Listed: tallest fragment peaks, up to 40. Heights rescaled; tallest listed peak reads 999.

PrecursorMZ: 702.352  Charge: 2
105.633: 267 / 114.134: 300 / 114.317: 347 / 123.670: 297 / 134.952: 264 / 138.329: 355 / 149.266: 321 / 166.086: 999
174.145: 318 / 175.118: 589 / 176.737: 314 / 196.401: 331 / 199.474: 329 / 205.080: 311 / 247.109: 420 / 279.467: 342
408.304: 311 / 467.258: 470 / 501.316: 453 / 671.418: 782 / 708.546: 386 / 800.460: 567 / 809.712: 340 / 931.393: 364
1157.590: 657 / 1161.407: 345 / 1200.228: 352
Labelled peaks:
mz,ion
175.118,y1
247.109,b2
501.316,y4
671.418,y6
800.460,y7
1157.590,y10
ID: VM[Oxidation]DNQEAVNLVR (confidence 90%)
PTMs: oxidation on M2 | Backbone bonds with an ion: 5 of 11 | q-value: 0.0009 | Stretches of unproven order: V1-M2, D3-Q5, A7-V8, N9-V11

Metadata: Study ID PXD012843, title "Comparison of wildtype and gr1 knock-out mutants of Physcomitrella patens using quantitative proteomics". Sample origin: Physcomitrium patens. 15N metabolic labelling of protonema, mill homogenisation, SDS extraction, FASP tryptic digestion; nanoLC C18 50 cm gradient on Q Exactive Plus, positive mode, top-12 HCD data-dependent acquisition. Experimental condition: material: protonema; treatment: high light; time: 1 h; mixed genotypes: wild type background (plastid roGFP2 sensor line) and gr1 knockout. For digestion, trypsin was used. Fragmentation was done with HCD.